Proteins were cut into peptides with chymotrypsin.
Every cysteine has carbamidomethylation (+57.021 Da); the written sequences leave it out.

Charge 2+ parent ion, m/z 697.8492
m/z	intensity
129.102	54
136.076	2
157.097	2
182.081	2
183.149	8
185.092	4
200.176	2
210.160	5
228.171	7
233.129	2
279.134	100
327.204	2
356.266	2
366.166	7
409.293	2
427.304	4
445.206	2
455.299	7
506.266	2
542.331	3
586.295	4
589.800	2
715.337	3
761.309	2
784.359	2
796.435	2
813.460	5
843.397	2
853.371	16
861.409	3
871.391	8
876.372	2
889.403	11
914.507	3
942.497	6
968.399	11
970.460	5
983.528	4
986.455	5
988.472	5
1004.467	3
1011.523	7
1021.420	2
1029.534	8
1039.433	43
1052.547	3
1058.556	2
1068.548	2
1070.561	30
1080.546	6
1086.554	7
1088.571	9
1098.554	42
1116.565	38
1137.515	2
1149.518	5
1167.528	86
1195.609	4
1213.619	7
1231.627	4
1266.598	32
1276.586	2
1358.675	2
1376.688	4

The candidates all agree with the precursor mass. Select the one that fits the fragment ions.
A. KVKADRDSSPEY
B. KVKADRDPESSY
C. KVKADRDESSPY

C, that is, KVKADRDESSPY. Match counts for b and y ions: 12 for A, 12 for B and 17 for C.

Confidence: 99%
Peak identities:
182.081: y1
279.134: y2
366.166: y3
853.371: y7
968.399: y8
1039.433: y9
1167.528: y10
1266.598: y11
228.171: b2
356.266: b3
427.304: b4
542.331: b5
813.460: b7
942.497: b8
1029.534: b9
1116.565: b10
1213.619: b11
1021.420: y9-H2O
1149.518: y10-H2O
210.160: b2-H2O
409.293: b4-H2O
796.435: b7-NH3
1011.523: b9-H2O
506.266: b9-H2O++
1098.554: b10-H2O
1195.609: b11-H2O
200.176: a2
914.507: a8
1088.571: a10
157.097: SP-CO internal
185.092: SP internal
136.076: imm Y